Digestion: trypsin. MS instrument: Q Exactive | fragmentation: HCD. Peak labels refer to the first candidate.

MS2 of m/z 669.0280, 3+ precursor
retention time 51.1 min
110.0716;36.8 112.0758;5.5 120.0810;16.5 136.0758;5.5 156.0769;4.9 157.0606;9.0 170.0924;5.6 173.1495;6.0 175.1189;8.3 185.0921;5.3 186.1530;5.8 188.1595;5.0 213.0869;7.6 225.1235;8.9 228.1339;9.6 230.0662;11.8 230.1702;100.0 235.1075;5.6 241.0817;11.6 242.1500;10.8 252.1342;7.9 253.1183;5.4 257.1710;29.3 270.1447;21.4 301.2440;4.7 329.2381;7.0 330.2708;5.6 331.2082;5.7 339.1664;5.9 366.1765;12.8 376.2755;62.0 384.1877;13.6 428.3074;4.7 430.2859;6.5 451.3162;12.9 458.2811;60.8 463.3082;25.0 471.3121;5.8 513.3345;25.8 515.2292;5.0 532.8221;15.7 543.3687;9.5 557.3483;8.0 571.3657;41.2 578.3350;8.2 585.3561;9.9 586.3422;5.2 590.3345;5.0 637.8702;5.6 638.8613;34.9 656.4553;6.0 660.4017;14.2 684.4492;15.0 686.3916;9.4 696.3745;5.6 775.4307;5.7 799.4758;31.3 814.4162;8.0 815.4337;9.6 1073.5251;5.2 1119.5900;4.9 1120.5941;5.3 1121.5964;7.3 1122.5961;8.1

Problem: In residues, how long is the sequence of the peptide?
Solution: 12 residues.

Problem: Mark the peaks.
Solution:
| m/z | ion |
|---|---|
| 376.28 | y1 +K(tmt) |
| 513.33 | y2 +H |
| 257.17 | y2(2+) |
| 660.40 | y3 +F |
| 775.43 | y4 +D |
| 458.28 | b1 +(tmt)-K(succ) |
| 571.37 | b2 +L |
| 684.45 | b3 +L |
| 799.48 | b4 +D |
| 430.29 | a1 |
| 543.37 | a2 |
| 656.46 | a3 |
| 110.07 | imm. H |
| 120.08 | imm. F |
| 230.17 | whole tag |

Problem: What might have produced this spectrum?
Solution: (tmt)-K(succ)LLDQTSDDFHK(tmt) - 0.90

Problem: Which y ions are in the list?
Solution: y1, y2, y3 and y4.

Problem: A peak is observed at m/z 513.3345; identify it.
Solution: For m/z 513.3345, the assignment is y2: the last 2 residues (HK), charge 1+.

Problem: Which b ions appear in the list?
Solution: b1, b2, b3 and b4.

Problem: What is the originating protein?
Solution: Annexin (KIW84_056064, A0A9D4WX61, Pisum sativum), residues 219 to 230.